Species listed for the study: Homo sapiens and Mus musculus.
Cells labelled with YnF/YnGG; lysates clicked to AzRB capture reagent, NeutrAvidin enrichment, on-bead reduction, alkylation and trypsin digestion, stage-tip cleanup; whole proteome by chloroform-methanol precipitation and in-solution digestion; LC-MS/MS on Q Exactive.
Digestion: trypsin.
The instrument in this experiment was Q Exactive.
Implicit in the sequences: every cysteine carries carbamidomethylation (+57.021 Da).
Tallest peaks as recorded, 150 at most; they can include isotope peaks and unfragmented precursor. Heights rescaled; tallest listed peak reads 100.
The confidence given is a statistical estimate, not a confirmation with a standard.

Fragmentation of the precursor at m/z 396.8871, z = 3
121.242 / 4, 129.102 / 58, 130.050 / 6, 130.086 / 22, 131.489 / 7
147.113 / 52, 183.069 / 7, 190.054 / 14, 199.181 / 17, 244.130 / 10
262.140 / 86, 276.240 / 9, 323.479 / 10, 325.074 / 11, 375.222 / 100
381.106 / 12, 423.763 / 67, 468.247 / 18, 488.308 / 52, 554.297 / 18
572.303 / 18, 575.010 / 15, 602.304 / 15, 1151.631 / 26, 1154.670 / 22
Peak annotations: [(147.113, "y1 +K"), (262.140, "y2 +D"), (375.222, "y3 +L"), (488.308, "y4 +L"), (572.303, "b5"), (129.102, "y1-H2O"), (130.086, "y1-NH3"), (244.130, "y2-H2O"), (468.247, "b4-NH3"), (554.297, "b5-H2O")]
Peptide call: KIENSELLDK [very high, 99%]
PTMs: none
Molecular formula: C51H89N13O19
Precursor mass error: -0.2 ppm
Intensity explained: 64%
Bond coverage: 5 of 9
Taxon: Homo sapiens